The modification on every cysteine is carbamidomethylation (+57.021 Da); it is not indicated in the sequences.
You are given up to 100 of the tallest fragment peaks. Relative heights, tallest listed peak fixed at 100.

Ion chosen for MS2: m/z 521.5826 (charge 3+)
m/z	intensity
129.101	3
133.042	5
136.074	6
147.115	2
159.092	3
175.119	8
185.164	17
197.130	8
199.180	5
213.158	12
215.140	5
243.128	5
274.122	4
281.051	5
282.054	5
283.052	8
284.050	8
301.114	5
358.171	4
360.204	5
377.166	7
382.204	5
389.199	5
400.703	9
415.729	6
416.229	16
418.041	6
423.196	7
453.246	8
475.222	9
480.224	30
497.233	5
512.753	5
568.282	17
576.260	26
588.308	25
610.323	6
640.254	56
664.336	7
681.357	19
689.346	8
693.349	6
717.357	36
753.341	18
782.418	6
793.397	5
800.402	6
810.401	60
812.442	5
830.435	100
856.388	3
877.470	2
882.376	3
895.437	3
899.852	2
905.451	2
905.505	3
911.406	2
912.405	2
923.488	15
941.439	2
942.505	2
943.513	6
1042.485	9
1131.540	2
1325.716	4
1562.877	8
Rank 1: APVGQDLEICGTM[Oxidation]R
Match confidence: 0.99
Elemental formula: C63H107N19O23S2 | Precursor mass error: +2.0 ppm | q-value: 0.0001 | Observed mass: 1561.726 Da | Order taken from the database: A1-Q5, T12-M13
Marked peaks: Imm-C(cam) (133.042), y1 (175.119), internal-GQD (301.114), y6++ (377.166), y3 (423.196), b5 (453.246), y4 (480.224), internal-PVGQD (497.233), b6 (568.282), y5-CH4SO (576.260), internal-PVGQDL (610.323), y5 (640.254), b7-NH3 (664.336), b7 (681.357), y6 (753.341), b8 (810.401), y7 (882.376), b9 (923.488)

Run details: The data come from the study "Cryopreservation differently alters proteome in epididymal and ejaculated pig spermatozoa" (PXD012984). Species: Sus scrofa domesticus. The sample: material: spermatozoa. Digestion: trypsin. Note that the instrument was TripleTOF 5600.